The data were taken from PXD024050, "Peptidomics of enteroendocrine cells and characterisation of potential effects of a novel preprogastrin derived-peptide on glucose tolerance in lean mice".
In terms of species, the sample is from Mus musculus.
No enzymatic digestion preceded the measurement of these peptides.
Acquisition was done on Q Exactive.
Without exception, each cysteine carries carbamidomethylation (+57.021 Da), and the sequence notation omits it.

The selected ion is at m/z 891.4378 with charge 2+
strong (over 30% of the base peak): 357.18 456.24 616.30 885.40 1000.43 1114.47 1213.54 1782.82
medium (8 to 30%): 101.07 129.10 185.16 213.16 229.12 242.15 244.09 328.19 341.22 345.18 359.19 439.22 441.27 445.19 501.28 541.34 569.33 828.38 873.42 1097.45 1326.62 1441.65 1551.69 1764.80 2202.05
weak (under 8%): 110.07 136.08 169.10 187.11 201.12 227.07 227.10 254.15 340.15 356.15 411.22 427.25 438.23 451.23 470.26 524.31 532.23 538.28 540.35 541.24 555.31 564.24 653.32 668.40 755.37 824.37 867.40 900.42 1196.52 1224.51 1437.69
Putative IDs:
1. VLQDLVNDGPDDRPAGT 99%
Modified residues: none
Chemical formula: C74H120N22O29
Mass error: +1.1 ppm
Intensity explained: 73%
Bond coverage: 11 of 16
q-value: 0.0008
Protein: PDZ and LIM domain protein 3 (Pdlim3, O70209)
Position in protein: 207-223
Organism: Mus musculus
Measured neutral mass: 1780.861 Da
Order taken from the database: V1-L2, P10-D11, P14-T17
Peak assignments: 345.18 (y4), 501.28 (y5 +R), 616.30 (y6 +D), 828.38 (y8 +PD), 885.40 (y9 +G), 1000.43 (y10 +D), 1114.47 (y11 +N), 1213.54 (y12 +V), 1326.62 (y13 +L), 1441.65 (y14 +D), 213.16 (b2 +VL), 341.22 (b3 +Q), 456.24 (b4 +D), 569.33 (b5 +L), 668.40 (b6 +V), 1437.69 (b13), 867.40 (y9-H2O), 1097.45 (y11-NH3), 1196.52 (y12-NH3), 1551.69 (y15-H2O), 438.23 (b4-H2O), 439.22 (b4-NH3), 185.16 (a2), 541.34 (a5), 169.10 (int. PA), 201.12 (int. DL-CO), 229.12 (int. DL), 242.15 (int. LQ), 244.09 (int. QD), 328.19 (int. DLV), 357.18 (int. LQD), 470.26 (int. LQDL)